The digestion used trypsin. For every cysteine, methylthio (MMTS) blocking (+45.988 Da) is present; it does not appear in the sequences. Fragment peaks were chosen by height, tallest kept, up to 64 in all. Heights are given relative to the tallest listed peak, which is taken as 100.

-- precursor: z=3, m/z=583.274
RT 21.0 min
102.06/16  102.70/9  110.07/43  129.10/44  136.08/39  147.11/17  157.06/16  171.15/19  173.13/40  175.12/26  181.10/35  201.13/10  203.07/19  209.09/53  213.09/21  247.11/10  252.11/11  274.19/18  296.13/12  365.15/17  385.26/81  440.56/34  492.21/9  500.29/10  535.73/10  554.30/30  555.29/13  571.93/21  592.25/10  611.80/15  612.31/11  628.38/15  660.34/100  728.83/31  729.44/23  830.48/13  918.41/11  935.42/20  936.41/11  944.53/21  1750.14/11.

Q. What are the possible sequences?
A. EPSDPDYNTTKDPLR, almost certain

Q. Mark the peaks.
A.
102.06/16[a(1)]  102.70/9[unassigned]  110.07/43[unassigned]  129.10/44[unassigned]  136.08/39[immonium Y]  147.11/17[unassigned]  157.06/16[unassigned]  171.15/19[unassigned]  173.13/40[unassigned]  175.12/26[y(1)]  181.10/35[unassigned]  201.13/10[unassigned]  203.07/19[SD internal]  209.09/53[b(2)-H2O]  213.09/21[DP internal]  247.11/10[unassigned]  252.11/11[unassigned]  274.19/18[unassigned]  296.13/12[b(3)-H2O]  365.15/17[unassigned]  385.26/81[y(3)]  440.56/34[unassigned]  492.21/9[unassigned]  500.29/10[y(4)]  535.73/10[unassigned]  554.30/30[y(9)^2+]  555.29/13[unassigned]  571.93/21[unassigned]  592.25/10[unassigned]  611.80/15[unassigned]  612.31/11[unassigned]  628.38/15[y(5)]  660.34/100[y(11)^2+]  728.83/31[unassigned]  729.44/23[y(6)]  830.48/13[y(7)]  918.41/11[unassigned]  935.42/20[unassigned]  936.41/11[unassigned]  944.53/21[y(8)]  1750.14/11[unassigned].

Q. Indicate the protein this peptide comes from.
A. GDP-Man:Man(3)GlcNAc(2)-PP-Dol alpha-1,2-mannosyltransferase (ALG11, P53954), residues 473 to 487.

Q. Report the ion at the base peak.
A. At m/z 660.34 the ion is y(11)^2+, which denotes the last 11 residues (PDYNTTKDPLR), charge 2+.